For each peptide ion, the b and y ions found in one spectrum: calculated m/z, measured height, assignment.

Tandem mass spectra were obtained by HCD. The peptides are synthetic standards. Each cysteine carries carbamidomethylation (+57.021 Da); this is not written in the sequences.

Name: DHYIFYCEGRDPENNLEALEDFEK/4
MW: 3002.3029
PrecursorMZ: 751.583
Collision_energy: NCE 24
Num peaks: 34
147.1128 7 y1
253.0931 12 b2
276.1554 2 y2
390.6924 7 y6++
416.1565 10 b3
420.1898 2 b6++
423.2238 7 y3
426.2109 5 y7++
490.7322 3 y8++
500.2051 7 b7++
529.2405 8 b4
538.2507 14 y4
547.2742 5 y9++
564.7264 2 b8++
604.2957 2 y10++
637.5969 36 b15+++
667.2933 33 y5
675.2916 16 b16+++
676.3090 18 b5
718.3058 3 b17+++
728.8011 11 b11++
780.3774 37 y6
839.3723 11 b6
841.8488 22 b13++
851.4146 77 y7
898.8703 36 b14++
955.8918 100 b15++
980.4571 80 y8
1002.9609 3 y17++
1012.4338 15 b16++
1076.9551 11 b17++
1093.5411 8 y9
1112.4736 6 b18++
1456.5950 2 b11

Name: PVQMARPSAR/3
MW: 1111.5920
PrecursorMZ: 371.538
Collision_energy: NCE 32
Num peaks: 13
175.1190 32 y1
197.1284 8 b2
215.6241 2 y4++
246.1561 2 y2
293.6746 2 y5++
325.1870 4 b3
329.1932 6 y6++
333.1881 2 y3
394.7134 21 y7++
430.2408 41 y4
458.7427 89 y8++
508.2769 100 y9++
788.4196 2 y7

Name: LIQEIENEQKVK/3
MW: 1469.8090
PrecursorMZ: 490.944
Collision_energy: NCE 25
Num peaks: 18
147.1128 4 y1
227.1754 18 b2
246.1812 2 y2
355.2340 2 b3
373.2138 2 y6++
374.2762 1 y3
437.7351 3 y7++
484.2766 2 b4
494.2771 6 y8++
502.3347 2 y4
558.7984 14 y9++
622.8277 100 y10++
631.3774 2 y5
679.3698 23 y11++
745.4203 3 y6
874.4629 3 y7
987.5469 3 y8
1116.5895 1 y9

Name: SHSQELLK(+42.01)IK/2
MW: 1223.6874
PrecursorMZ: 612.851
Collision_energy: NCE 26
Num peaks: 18
147.1128 19 y1
225.0982 93 b2
260.1969 17 y2
312.1302 15 b3
430.3024 12 y3
440.1888 4 b4
483.2562 4 b8++
543.3865 8 y4
569.2314 4 b5
569.3350 31 y9++
656.4705 8 y5
682.3155 3 b6
785.5131 14 y6
795.3995 9 b7
913.5717 33 y7
965.5051 23 b8
1000.6037 100 y8
1078.5891 15 b9

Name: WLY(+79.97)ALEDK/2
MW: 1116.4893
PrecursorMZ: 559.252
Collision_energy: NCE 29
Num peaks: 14
147.1128 10 y1
262.1397 30 y2
300.1707 12 b2
391.1823 12 y3
466.2122 4 y7++
504.2664 10 y4
543.2003 8 b3
575.3035 17 y5
614.2374 7 b4
727.3215 3 b5
818.3332 100 y6
856.3641 2 b6
931.4172 67 y7
971.3911 2 b7

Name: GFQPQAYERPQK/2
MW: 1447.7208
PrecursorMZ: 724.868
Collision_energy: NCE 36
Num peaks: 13
147.1128 2 y1
205.0972 17 b2
333.1557 6 b3
372.2242 8 y3
510.2671 2 y8++
528.3253 12 y4
558.7935 21 y9++
657.3679 13 y5
820.4312 24 y6
891.4683 45 y7
1019.5269 19 y8
1116.5796 100 y9
1244.6382 2 y10

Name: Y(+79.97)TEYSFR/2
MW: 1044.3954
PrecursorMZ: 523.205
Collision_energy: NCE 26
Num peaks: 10
175.1190 12 y1
322.1874 15 y2
345.0846 41 b2
401.6901 6 y6++
409.2194 63 y3
474.1272 10 b3
572.2827 82 y4
637.1906 2 b4
701.3253 100 y5
802.3730 24 y6